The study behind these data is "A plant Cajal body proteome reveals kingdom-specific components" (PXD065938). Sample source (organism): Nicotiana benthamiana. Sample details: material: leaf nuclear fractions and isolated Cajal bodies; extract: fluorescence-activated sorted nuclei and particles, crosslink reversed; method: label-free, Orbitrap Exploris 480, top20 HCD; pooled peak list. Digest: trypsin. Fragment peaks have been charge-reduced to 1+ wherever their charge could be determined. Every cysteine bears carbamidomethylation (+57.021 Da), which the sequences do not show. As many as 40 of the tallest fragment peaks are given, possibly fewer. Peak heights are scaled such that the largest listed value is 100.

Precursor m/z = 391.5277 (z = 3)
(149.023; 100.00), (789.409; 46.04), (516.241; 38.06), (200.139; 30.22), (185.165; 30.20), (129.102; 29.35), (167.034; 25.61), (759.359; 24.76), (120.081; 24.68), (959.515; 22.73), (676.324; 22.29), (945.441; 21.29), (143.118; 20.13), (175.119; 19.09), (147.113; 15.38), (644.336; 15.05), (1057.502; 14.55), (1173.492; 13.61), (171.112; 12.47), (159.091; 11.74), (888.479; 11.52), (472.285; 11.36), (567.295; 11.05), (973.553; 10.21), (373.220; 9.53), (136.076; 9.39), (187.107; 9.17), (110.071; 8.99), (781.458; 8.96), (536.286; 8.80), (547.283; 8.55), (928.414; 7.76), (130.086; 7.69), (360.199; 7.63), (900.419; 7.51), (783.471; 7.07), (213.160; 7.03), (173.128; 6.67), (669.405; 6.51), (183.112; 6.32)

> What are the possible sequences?
NIWDKPEDR - secure

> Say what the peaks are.
159.09 (immonium W), 175.12 (y1), 200.14 (a2), 516.24 (y4), 644.34 (y5), 759.36 (y6), 928.41 (y7-NH3), 945.44 (y7)

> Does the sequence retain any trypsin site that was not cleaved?
Missed cleavages: none.